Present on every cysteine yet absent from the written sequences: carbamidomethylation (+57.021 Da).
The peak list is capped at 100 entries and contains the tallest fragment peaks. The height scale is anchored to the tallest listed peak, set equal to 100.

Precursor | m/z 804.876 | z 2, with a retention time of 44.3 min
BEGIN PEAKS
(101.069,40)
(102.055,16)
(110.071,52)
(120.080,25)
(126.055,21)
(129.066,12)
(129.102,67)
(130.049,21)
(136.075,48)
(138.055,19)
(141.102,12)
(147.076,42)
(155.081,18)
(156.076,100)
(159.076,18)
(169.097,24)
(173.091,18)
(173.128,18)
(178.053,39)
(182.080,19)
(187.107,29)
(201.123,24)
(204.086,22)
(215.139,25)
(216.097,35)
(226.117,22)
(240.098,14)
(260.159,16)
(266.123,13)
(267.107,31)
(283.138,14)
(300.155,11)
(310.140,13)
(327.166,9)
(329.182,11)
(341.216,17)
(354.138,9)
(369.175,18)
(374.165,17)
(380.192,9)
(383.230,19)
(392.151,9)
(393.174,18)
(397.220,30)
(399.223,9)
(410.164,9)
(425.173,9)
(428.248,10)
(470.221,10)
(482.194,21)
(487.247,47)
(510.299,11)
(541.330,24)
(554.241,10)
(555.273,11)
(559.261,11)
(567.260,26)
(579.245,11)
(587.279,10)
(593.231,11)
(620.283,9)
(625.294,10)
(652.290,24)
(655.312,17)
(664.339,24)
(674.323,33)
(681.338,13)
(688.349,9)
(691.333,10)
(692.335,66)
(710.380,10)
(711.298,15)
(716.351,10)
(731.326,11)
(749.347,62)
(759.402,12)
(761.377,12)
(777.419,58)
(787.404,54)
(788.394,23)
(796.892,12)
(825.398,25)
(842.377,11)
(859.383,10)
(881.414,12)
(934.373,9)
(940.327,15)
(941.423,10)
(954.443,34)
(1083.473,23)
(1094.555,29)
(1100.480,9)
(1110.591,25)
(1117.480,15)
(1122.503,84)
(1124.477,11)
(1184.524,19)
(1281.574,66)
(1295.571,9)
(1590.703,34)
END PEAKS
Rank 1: VGNGPTEEDAEIIQH (very strong)
Modifications: none; Elemental formula: C67H105N19O27; Calculated mass: 1607.7427 Da; Cleavages seen: 9 of 14; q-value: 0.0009; Organism: Mus musculus
Identified fragments: 156.076 is y1 +H, 397.220 is y3 +IQ, 510.299 is y4 +I, 710.380 is y6 +AE, 825.398 is y7 +D, 954.443 is y8 +E, 1083.473 is y9 +E, 1184.524 is y10 +T, 1281.574 is y11 +P, 655.312 is b7, 266.123 is y2-H2O, 267.107 is y2-NH3, 380.192 is y3-NH3, 129.102 is a2, 101.069 is imm. Q, 102.055 is imm. E, 110.071 is imm. H

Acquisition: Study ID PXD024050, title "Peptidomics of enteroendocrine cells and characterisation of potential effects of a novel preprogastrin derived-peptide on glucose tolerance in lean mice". The sample was taken from Mus musculus. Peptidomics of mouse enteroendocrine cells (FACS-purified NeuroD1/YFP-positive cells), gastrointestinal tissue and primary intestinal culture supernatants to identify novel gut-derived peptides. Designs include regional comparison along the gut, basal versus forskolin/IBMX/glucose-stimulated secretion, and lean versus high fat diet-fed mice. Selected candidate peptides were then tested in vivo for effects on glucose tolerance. Proteolytic digestion was not part of the sample preparation. Analysis was carried out on Q Exactive.